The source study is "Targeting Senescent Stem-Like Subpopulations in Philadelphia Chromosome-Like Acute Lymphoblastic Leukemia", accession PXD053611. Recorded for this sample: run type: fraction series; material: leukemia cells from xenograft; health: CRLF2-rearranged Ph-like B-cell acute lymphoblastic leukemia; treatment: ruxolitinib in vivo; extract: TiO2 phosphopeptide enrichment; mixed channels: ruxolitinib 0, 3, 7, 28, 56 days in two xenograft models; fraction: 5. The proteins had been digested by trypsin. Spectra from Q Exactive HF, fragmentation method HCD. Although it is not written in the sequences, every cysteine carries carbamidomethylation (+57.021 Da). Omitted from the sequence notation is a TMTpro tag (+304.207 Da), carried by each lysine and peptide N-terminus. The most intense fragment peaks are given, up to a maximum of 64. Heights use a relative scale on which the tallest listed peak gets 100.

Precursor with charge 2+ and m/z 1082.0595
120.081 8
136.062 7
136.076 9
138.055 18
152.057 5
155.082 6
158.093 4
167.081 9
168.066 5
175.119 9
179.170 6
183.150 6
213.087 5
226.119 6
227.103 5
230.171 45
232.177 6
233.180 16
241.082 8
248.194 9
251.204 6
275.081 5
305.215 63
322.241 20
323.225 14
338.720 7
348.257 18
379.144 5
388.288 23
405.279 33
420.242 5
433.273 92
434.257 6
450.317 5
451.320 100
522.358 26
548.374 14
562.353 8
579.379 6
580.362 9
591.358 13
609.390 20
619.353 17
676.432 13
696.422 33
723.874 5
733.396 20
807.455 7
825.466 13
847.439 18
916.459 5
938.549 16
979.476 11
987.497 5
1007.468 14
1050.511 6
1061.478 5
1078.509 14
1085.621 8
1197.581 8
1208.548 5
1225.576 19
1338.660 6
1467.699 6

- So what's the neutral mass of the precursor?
  2162.104 Da, which is the difference m/z − 1.00728 multiplied by 2.

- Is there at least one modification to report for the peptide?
  No, there is none to report.

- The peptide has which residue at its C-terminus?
  K, lysine.

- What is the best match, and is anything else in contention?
  QWNNCAFLESSAK [99%]

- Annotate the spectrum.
  * 451.320 = y1+
* 433.273 = b1+
* 305.215 = intact tag
* 405.279 = a1+
* 696.422 = y4+
* 522.358 = y2+
* 733.396 = b3+
* 609.390 = y3+
* 1225.576 = b7+
* 847.439 = b4+
* 619.353 = b2+
* 938.549 = y6+
* 1007.468 = b5+
* 1078.509 = b6+
* 591.358 = a2+
* 825.466 = y5+
* 979.476 = a5+
* 120.081 = imm F
* 1085.621 = y7+
* 1197.581 = a7+
* 807.455 = y5-H2O+
* 1467.699 = b9+
* 1338.660 = b8+
* 1050.511 = a6+
* 1208.548 = b7-NH3+
* 1061.478 = b6-NH3+
* 379.144 = int(CAF)
* 275.081 = int(NC)

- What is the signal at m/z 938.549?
  That peak, m/z 938.549, is y6+: the last 6 residues (LESSAK), charge 1+.

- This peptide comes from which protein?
  Ras-related protein Rap-1b (Rap1b, Q99JI6), residues 137 to 149.

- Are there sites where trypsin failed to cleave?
  None present.

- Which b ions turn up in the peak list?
  b1, b2, b3, b4, b5, b6, b7, b8 and b9.